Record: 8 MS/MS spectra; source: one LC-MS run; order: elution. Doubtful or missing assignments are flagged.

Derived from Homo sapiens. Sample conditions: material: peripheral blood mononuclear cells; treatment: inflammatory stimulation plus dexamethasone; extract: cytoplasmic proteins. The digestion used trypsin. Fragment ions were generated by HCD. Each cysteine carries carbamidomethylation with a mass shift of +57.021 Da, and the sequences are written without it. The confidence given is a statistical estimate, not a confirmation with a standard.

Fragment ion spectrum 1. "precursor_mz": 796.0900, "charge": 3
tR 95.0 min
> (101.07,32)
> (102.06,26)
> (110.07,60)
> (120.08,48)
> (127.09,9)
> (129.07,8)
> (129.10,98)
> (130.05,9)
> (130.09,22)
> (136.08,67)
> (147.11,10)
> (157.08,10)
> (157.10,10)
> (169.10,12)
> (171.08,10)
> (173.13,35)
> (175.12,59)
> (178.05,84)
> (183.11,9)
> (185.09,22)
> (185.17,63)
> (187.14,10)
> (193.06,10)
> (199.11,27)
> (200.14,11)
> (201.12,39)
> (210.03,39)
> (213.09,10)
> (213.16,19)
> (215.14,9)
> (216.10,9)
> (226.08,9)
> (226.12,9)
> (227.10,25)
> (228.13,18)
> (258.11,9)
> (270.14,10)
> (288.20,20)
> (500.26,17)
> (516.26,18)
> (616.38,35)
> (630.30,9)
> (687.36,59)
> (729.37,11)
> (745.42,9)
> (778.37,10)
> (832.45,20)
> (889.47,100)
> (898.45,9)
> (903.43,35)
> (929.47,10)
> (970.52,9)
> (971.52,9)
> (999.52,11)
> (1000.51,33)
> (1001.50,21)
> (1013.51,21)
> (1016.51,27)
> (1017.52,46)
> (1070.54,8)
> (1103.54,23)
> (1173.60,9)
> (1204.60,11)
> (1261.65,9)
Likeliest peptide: VLGSQEAKAEISGVQGSETQVLR (0.90)
Modified residues: none; Precursor error: -0.8 ppm; From protein: EH domain-binding protein 1-like protein 1 (EHBP1L1, Q8N3D4)
Annotation: immonium Q = 101.07, immonium E = 102.06, y1 = 175.12, a2 = 185.17, b2 = 213.16, y2 = 288.20, y9-H2O²⁺ = 500.26, y5 = 616.38, y6 = 745.42, y7 = 832.45, y8 = 889.47, y9-H2O = 999.52, b20²⁺ = 1000.51, b10 = 1013.51, y9 = 1017.52

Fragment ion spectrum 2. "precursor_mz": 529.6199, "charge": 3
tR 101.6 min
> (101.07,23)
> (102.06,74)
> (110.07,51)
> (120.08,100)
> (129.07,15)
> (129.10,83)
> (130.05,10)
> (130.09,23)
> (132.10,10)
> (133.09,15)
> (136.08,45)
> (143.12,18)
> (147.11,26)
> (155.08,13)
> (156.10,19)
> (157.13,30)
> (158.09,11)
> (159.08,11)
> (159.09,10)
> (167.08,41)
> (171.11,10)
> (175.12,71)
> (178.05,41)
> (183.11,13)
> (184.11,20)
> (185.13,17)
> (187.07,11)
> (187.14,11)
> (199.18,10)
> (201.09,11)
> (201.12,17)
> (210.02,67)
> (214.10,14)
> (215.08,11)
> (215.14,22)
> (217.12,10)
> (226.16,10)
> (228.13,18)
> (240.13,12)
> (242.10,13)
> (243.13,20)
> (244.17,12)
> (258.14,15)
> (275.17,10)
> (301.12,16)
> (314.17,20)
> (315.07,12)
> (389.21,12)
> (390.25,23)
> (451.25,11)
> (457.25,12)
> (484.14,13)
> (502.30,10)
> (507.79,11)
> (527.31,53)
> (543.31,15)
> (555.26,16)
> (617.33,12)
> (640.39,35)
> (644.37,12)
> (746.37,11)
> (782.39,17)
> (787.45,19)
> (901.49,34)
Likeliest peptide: QMLEALNFLHSKR (0.99)
Modified residues: none; Precursor error: -1.3 ppm; From protein: Serine/threonine-protein kinase 10 (STK10, O94804)
Annotation: a1 = 101.07, immonium E = 102.06, immonium H = 110.07, immonium F = 120.08, y1-NH3 = 158.09, y1 = 175.12, b2-H2O = 242.10, LEA internal = 314.17, y3 = 390.25, y7²⁺ = 451.25, y8²⁺ = 507.79, y4 = 527.31, y9²⁺ = 543.31, b5-H2O = 555.26, y5 = 640.39, b7-H2O = 782.39, y6 = 787.45, y7 = 901.49

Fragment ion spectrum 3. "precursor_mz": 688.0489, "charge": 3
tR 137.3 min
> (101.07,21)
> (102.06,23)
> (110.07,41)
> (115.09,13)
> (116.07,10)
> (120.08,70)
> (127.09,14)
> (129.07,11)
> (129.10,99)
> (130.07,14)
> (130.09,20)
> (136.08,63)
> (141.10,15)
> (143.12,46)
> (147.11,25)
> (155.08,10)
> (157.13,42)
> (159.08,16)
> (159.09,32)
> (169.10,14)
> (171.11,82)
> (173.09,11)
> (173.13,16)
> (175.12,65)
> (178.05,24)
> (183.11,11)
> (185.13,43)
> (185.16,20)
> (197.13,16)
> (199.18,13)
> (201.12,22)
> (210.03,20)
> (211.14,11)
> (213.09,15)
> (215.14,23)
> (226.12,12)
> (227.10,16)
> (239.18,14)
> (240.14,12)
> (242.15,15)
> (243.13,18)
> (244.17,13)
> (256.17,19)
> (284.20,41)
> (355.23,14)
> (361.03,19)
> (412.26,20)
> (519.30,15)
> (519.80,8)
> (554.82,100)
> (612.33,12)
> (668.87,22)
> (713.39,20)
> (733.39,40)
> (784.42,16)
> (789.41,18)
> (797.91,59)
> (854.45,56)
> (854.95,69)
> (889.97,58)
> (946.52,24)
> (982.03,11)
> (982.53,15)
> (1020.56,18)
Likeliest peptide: VALALEELDAPRAPAAGLER (0.99)
Modified residues: none; Precursor error: +1.5 ppm; From protein: RAS protein activator like-3 (RASAL3, Q86YV0)
Annotation: AG-CO internal = 101.07, immonium E = 102.06, AG internal = 129.07, AP-CO internal = 141.10, a2 = 143.12, AL-CO internal = 157.13, AP internal = 169.10, b2 = 171.11, y1 = 175.12, AL internal = 185.13, LE-CO internal = 215.14, APA internal = 240.14, AGL internal = 242.15, LE internal = 243.13, ALA internal = 256.17, b3 = 284.20, b4 = 355.23, y10²⁺ = 519.30, y11²⁺ = 554.82, y12²⁺ = 612.33, y13²⁺ = 668.87, y7 = 713.39, y14²⁺ = 733.39, y15-NH3²⁺ = 789.41, y15²⁺ = 797.91, y16²⁺ = 854.45, y16²⁺ iso1 = 854.95, y17²⁺ = 889.97, y18²⁺ = 946.52, y19²⁺ = 982.03, y19²⁺ iso1 = 982.53, y10-NH3 = 1020.56

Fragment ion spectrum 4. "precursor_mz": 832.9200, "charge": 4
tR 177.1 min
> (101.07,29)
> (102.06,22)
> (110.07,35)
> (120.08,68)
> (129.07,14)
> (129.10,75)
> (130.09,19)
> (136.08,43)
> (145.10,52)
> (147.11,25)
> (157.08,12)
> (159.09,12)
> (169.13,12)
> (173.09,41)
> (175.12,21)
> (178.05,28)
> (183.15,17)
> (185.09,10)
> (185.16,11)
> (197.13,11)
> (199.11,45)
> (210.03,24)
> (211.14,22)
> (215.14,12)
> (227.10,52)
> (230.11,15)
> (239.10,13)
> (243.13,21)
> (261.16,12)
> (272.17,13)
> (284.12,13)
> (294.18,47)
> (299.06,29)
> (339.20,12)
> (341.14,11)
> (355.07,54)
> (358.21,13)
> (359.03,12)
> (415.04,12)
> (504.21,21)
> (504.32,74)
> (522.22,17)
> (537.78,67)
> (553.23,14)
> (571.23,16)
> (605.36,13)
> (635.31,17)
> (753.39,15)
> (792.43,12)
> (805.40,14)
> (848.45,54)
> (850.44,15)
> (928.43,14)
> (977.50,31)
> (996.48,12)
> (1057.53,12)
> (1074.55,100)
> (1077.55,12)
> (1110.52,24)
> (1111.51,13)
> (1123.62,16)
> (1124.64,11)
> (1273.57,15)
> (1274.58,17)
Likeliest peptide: TASDFITKMDYPKQTQVSVLPEGGETPLFK via the M+1 peak (0.40); alternatively TASDFITKMDYPKQTQ(deam)VSVLPEGGETPLFK (0.30); alternatively TASDFITKMDYPKQ(deam)TQVSVLPEGGETPLFK (0.20)
From protein: Gelsolin (GSN, P06396)
Annotation under the best match: immonium Q = 101.07, immonium E = 102.06, immonium F = 120.08, y1-H2O = 129.10, y1-NH3 = 130.09, immonium Y = 136.08, a2 = 145.10, y1 = 147.11, b2 = 173.09, LP-CO internal = 183.15, IT-H2O internal = 197.13, TP internal = 199.11, LP internal = 211.14, IT internal = 215.14, PE internal = 227.10, QT internal = 230.11, FI internal = 261.16, PEG internal = 284.12, y2 = 294.18, PEGG internal = 341.14, PLF internal = 358.21, b5-H2O = 504.21, y4 = 504.32, b5 = 522.22, y10²⁺ = 537.78, PEGGET internal = 571.23, y5 = 605.36, b6 = 635.31, y15-NH3²⁺ = 792.43, y8 = 848.45, y9 = 977.50, y10-NH3 = 1057.53, y10 = 1074.55, b10 = 1110.52, b11 = 1273.57, b11 iso1 = 1274.58

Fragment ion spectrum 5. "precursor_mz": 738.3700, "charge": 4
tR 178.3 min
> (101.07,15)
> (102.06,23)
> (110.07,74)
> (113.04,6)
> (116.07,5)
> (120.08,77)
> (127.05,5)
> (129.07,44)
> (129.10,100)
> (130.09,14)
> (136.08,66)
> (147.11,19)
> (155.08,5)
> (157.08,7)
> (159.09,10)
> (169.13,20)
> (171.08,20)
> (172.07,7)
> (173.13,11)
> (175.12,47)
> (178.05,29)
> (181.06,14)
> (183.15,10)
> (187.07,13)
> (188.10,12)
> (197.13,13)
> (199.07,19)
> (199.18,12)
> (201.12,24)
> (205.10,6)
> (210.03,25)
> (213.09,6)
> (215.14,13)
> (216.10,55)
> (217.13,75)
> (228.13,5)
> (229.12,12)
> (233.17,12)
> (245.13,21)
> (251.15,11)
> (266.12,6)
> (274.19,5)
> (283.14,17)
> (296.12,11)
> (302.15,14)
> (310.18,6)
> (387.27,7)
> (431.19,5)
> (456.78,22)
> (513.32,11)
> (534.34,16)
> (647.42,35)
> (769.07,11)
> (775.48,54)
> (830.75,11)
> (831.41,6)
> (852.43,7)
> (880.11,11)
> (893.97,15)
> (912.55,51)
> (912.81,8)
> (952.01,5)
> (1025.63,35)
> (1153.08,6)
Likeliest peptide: TNPFGESGGSTKSETEDSILHQLFIVR via the M+1 peak (0.90)
Modified residues: none; From protein: DCC-interacting protein 13-alpha (APPL1, Q9UKG1)
Annotation: immonium Q = 101.07, immonium E = 102.06, immonium H = 110.07, immonium F = 120.08, SI-CO internal = 173.13, y1 = 175.12, GE internal = 187.07, a2 = 188.10, b2-NH3 = 199.07, SI internal = 201.12, FG internal = 205.10, b2 = 216.10, PF-CO internal = 217.13, PF internal = 245.13, LH internal = 251.15, HQ internal = 266.12, y2 = 274.19, b3-NH3 = 296.12, PFG internal = 302.15, y3 = 387.27, PFGE internal = 431.19, y7²⁺ = 456.78, y8²⁺ = 513.32, y4 = 534.34, y5 = 647.42, y6 = 775.48, y23³⁺ = 830.75, y15²⁺ = 893.97, y7 = 912.55, y8 = 1025.63

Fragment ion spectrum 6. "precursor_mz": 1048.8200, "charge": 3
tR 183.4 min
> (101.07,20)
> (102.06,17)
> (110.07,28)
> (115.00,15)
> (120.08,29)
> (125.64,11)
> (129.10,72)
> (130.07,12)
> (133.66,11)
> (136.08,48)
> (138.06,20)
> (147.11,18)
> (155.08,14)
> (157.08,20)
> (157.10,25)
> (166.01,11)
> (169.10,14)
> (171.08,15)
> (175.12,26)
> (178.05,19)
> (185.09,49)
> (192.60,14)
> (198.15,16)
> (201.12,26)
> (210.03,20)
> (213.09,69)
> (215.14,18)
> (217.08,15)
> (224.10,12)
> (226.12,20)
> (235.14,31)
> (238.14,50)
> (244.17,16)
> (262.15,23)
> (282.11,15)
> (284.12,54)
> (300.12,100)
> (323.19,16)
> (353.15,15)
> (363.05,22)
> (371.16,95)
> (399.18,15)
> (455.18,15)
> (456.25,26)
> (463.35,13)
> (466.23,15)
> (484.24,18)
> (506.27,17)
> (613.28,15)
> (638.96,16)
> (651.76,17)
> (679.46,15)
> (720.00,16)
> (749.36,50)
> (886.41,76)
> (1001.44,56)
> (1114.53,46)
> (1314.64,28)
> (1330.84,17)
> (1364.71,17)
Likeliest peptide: SPDALESAQSEEEVDELSLIDHNEIMSR via the M+1 peak (0.90)
Modified residues: none; From protein: Rap guanine nucleotide exchange factor 1 (RAPGEF1, Q13905)
Annotation: immonium Q = 101.07, immonium E = 102.06, immonium H = 110.07, a2 = 157.10, y1 = 175.12, b2 = 185.09, LS internal = 201.12, PD internal = 213.09, ES internal = 217.08, y2 = 262.15, b3-H2O = 282.11, PDA internal = 284.12, b3 = 300.12, b4-H2O = 353.15, b4 = 371.16, a5 = 456.25, b5-H2O = 466.23, b5 = 484.24, y4 = 506.27, b6 = 613.28, y6 = 749.36, y7 = 886.41, y8 = 1001.44, y9 = 1114.53, y11 = 1314.64

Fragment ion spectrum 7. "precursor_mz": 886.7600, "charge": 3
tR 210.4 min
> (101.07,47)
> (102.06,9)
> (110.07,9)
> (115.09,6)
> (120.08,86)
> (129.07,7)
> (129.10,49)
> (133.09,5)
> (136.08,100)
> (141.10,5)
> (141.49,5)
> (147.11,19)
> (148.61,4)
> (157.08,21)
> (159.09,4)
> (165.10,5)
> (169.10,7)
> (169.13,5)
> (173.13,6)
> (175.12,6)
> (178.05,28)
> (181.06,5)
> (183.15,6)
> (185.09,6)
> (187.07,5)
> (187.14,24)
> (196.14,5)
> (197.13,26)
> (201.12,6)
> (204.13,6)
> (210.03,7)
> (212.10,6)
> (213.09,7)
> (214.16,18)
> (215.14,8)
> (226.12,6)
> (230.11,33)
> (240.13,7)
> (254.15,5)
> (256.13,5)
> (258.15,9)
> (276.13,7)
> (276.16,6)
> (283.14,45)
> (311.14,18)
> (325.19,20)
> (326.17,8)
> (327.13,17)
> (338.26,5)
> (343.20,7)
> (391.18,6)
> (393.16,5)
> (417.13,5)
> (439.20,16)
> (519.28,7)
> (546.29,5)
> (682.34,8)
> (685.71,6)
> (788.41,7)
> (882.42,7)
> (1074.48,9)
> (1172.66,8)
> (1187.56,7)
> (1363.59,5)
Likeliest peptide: YFQLTQLPDNSYIMNFYKDEK via the M+1 peak (0.90)
Modified residues: none; From protein: Dedicator of cytokinesis protein 10 (DOCK10, Q96BY6)
Annotation: immonium Q = 101.07, immonium E = 102.06, immonium F = 120.08, y1-H2O = 129.10, immonium Y = 136.08, y1 = 147.11, y2-H2O = 258.15, y2 = 276.16, a2 = 283.14, b2 = 311.14, QLT-H2O internal = 325.19, LPD internal = 326.17, PDN internal = 327.13, QLT internal = 343.20, y3 = 391.18, MNF internal = 393.16, b3 = 439.20, y4 = 519.28, y5 = 682.34, y14²⁺ = 882.42, y8 = 1074.48, y9 = 1187.56

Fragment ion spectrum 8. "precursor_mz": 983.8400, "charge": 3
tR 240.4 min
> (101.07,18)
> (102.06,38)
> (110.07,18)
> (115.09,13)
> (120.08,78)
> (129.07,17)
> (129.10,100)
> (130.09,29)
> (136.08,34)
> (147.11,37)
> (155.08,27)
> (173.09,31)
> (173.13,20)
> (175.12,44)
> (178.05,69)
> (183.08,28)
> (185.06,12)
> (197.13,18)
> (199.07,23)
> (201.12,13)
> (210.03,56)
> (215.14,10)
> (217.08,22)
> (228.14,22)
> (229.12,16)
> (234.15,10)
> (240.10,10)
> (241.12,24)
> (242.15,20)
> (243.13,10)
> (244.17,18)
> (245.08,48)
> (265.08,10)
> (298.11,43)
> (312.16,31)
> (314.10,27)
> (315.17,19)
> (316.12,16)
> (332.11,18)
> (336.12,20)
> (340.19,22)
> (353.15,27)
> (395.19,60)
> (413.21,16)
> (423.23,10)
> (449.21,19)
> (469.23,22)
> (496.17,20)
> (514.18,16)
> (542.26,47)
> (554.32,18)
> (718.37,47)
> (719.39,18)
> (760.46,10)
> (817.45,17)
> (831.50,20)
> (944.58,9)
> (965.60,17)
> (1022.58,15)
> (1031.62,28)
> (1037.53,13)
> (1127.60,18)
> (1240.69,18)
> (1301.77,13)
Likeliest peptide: EADESLNFEEQILEAAKSIAAATSALVK via the M+1 peak (0.45); alternatively EADESLNFEEQ(deam)ILEAAKSIAAATSALVK (0.30); alternatively EADESLN(deam)FEEQILEAAKSIAAATSALVK (0.15)
From protein: Talin-1 (TLN1, Q9Y490)
Annotation under the best match: immonium Q = 101.07, a1 = 102.06, immonium F = 120.08, y1-H2O = 129.10, y1-NH3 = 130.09, y1 = 147.11, a2 = 173.09, b2-H2O = 183.08, b3-H2O = 298.11, DES-H2O internal = 314.10, SLN internal = 315.17, b3 = 316.12, DES internal = 332.11, b5-H2O = 514.18, y8 = 760.46, y9 = 831.50, y10 = 944.58, y11 = 1031.62, y14 = 1301.77